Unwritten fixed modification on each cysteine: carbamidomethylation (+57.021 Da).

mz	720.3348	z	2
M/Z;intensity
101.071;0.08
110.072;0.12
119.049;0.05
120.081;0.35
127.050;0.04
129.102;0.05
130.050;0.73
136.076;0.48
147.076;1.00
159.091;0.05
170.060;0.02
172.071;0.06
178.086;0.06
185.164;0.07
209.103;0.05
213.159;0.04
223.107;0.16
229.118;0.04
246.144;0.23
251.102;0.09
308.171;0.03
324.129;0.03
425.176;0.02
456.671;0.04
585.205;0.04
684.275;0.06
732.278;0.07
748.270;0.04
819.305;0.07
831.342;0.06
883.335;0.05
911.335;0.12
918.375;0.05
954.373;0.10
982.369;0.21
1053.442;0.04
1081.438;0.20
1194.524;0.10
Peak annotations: 147.076 y1, 246.144 y2, 251.102 b2, 911.335 b7, 982.369 b8, 1081.438 b9, 1194.524 b10, 130.050 y1-NH3, 229.118 y2-NH3, 223.107 a2, 883.335 a7, 954.373 a8, 1053.442 a9, 185.164 internal VL-CO, 209.103 internal HA, 213.159 internal VL, 308.171 internal HAV, 324.129 internal DHA, 425.176 internal TDHA, 101.071 immonium Q, 110.072 immonium H, 120.081 immonium F, 136.076 immonium Y
Best hit: YSFCTDHAVLVQ
How sure: confident, 99%
Next best: none
Modified residues: only the fixed ones
Elemental formula: C64H94N16O20S
Monoisotopic mass: 1438.6551 Da
Error: -0.0 ppm
Matched intensity: 85%
Cleavages seen: 6 of 11
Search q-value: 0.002
Source protein: Fibronectin (Fn1, P11276)
Location: 398-409
Peptide ends: one end was not made by the enzyme
Order not shown by the fragments: Y1-S2, F3-H7

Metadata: The sample was prepared from Mus musculus. The study used heparin affinity proteomics to identify heparin-binding proteins in pancreas and plasma of normal mice and mice with caerulein-induced acute pancreatitis. This dataset covers the heparin-bound fraction of plasma from normal mice and mice with acute pancreatitis. Recorded for this sample: strain: CD1; material: plasma; extract: heparin-bound fraction; health: normal pancreas. Enzymatic digestion was performed using trypsin. Instrument for these spectra: Q Exactive.